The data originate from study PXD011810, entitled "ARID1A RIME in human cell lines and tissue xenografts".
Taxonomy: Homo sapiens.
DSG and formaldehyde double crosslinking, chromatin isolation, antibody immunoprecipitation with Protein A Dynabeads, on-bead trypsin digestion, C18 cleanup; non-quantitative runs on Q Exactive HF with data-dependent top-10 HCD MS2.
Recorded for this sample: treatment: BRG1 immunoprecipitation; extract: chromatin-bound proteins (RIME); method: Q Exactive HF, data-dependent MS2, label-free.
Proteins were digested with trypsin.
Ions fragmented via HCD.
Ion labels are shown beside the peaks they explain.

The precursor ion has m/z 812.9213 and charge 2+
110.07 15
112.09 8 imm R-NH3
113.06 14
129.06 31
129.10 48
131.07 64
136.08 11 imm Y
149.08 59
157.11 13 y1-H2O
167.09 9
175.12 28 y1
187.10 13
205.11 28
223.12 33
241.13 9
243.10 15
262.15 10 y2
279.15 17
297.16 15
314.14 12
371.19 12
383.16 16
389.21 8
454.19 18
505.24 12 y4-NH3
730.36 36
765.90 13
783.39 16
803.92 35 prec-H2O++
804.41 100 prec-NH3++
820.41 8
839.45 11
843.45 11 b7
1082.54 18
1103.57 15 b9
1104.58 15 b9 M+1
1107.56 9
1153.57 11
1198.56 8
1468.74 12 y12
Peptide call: RPIQGQYPYPYSR (confidence 0.90)
Modified residues: none
Monoisotopic mass: 1623.8158 Da
Error: +7.5 ppm
Bond coverage: 5 of 12
Source protein: AT-rich interactive domain-containing protein 1B (ARID1B, Q8NFD5)
Location: 1487-1499